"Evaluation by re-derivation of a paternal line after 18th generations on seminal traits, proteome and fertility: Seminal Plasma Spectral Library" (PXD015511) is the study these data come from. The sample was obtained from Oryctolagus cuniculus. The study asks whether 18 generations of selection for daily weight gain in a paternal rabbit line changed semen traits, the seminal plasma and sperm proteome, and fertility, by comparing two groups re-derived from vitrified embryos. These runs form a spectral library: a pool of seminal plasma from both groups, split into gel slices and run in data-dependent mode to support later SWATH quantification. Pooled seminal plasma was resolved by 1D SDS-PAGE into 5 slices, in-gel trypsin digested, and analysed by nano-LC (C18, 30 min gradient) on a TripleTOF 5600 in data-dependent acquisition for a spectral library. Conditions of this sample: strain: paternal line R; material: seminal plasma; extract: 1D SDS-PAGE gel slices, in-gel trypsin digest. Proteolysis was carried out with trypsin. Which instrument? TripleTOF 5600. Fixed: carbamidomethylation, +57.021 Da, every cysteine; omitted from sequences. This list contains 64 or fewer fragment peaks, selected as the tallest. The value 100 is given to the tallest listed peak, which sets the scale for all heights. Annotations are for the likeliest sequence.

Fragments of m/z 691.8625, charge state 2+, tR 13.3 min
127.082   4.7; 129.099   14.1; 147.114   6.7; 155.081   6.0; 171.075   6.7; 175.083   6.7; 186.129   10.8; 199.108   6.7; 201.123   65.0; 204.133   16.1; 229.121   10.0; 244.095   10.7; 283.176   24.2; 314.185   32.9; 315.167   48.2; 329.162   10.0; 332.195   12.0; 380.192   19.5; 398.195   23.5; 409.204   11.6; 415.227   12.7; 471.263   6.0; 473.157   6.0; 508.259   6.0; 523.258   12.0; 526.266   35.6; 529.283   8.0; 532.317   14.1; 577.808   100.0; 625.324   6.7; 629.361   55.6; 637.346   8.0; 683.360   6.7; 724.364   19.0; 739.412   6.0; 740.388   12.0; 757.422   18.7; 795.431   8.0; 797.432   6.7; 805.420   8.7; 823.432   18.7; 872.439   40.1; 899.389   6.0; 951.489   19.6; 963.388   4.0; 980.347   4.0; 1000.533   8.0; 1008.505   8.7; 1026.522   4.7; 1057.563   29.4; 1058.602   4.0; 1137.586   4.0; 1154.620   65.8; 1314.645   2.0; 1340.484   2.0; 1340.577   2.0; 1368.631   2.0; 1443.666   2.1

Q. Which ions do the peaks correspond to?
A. 147.114 (y1) | 155.081 (int(PG)) | 199.108 (int(PT)) | 201.123 (a2) | 204.133 (y2) | 229.121 (b2) | 244.095 (int(DQ)) | 283.176 (int(PGK)) | 315.167 (y3-NH3) | 332.195 (y3) | 526.266 (b10++) | 529.283 (y10++) | 532.317 (y5) | 577.808 (y11++) | 629.361 (y6) | 683.360 (prec-NH3++) | 739.412 (y7-H2O) | 740.388 (y7-NH3) | 757.422 (y7) | 872.439 (y8) | 1000.533 (y9) | 1057.563 (y10) | 1137.586 (y11-NH3) | 1154.620 (y11)

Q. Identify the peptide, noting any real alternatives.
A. DIPGKDQPTVQGK
Confidence: 0.90
Next best: none found

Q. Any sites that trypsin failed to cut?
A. Yes: after K5 (1 in all).

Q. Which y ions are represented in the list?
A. y1, y2, y3, y5, y6, y7, y8, y9, y10 and y11.